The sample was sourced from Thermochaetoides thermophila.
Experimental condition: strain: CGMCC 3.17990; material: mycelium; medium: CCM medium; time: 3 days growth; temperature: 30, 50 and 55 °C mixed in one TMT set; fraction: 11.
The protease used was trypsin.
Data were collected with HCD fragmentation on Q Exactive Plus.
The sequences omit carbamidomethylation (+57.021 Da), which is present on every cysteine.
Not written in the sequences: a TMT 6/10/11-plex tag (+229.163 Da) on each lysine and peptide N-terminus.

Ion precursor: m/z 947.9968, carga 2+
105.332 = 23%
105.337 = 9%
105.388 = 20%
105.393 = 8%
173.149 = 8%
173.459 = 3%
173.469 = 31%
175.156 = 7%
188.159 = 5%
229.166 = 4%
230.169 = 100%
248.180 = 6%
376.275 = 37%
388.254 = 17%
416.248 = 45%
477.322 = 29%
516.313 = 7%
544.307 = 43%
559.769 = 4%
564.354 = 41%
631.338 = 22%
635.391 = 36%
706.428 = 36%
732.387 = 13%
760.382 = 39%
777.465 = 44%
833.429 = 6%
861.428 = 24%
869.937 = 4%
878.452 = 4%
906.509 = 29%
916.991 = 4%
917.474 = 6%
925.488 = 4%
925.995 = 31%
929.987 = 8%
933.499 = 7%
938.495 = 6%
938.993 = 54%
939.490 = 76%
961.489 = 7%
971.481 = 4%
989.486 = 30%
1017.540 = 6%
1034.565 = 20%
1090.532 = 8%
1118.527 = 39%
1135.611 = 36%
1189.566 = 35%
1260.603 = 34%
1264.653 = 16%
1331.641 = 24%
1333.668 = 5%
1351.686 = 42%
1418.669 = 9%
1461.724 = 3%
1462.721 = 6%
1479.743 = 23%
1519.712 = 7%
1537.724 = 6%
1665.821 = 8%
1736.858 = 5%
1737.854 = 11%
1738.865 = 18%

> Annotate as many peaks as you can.
230.169 -> cleaved tag, 376.275 -> y1, 388.254 -> a1, 416.248 -> b1, 477.322 -> y2, 516.313 -> a2, 544.307 -> b2, 564.354 -> y3, 631.338 -> b3, 635.391 -> y4, 706.428 -> y5, 732.387 -> a4, 760.382 -> b4, 777.465 -> y6, 833.429 -> a5, 861.428 -> b5, 906.509 -> y7, 938.993 -> prec-18^2, 939.490 -> prec-17^2, 961.489 -> a6, 971.481 -> b6-18, 989.486 -> b6, 1017.540 -> y8-17, 1034.565 -> y8, 1090.532 -> a7, 1118.527 -> b7, 1135.611 -> y9, 1189.566 -> b8, 1260.603 -> b9, 1264.653 -> y10, 1331.641 -> b10, 1333.668 -> y11-18, 1351.686 -> y11, 1418.669 -> b11, 1461.724 -> y12-18, 1462.721 -> y12-17, 1479.743 -> y12, 1519.712 -> b12

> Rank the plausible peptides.
WQSETQEAAASTK (99%)

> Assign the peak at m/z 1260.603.
At m/z 1260.603 the ion is b9, which denotes the first 9 residues (WQSETQEAA), charge 1+.

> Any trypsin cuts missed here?
No missed cleavages.

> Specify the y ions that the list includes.
y1, y2, y3, y4, y5, y6, y7, y8, y9, y10, y11 and y12.

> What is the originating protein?
Coatomer subunit gamma (CTHT_0012100, G0S125, Chaetomium thermophilum), residues 173 to 185.